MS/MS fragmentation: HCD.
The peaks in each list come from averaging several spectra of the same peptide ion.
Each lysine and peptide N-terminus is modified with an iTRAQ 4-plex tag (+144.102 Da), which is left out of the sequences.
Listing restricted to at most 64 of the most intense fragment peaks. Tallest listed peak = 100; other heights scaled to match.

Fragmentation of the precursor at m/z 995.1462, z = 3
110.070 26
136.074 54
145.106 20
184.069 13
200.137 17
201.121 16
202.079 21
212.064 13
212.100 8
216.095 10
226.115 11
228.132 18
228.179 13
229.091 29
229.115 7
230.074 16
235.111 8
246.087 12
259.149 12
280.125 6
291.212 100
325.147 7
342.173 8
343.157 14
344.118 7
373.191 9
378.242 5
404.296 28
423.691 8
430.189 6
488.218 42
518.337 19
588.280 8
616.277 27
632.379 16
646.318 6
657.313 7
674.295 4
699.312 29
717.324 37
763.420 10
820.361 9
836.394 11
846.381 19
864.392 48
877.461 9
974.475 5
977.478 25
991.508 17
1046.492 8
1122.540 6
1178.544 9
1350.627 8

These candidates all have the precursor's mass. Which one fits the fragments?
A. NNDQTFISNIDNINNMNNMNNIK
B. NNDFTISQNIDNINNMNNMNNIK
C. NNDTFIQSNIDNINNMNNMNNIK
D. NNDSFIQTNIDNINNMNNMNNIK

The answer is A.

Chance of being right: 99%
Labelled peaks:
145.106 → cleaved tag
184.069 → internal SN-H2O
200.137 → internal NI-CO
201.121 → internal IS
202.079 → internal SN
228.132 → internal NI
229.091 → internal NN
229.115 → internal ID
230.074 → internal ND
246.087 → internal NM
259.149 → b1
291.212 → y1
342.173 → internal NIN
343.157 → internal NID
373.191 → b2
404.296 → y2
430.189 → internal SNID
488.218 → b3
518.337 → y3
588.280 → a4
616.277 → b4
632.379 → y4
699.312 → b5-H2O
717.324 → b5
763.420 → y5
836.394 → a6
846.381 → b6-H2O
864.392 → b6
877.461 → y6
974.475 → y7-NH3
977.478 → b7
991.508 → y7
1046.492 → b8-H2O
1122.540 → y8
1178.544 → b9
1350.627 → y10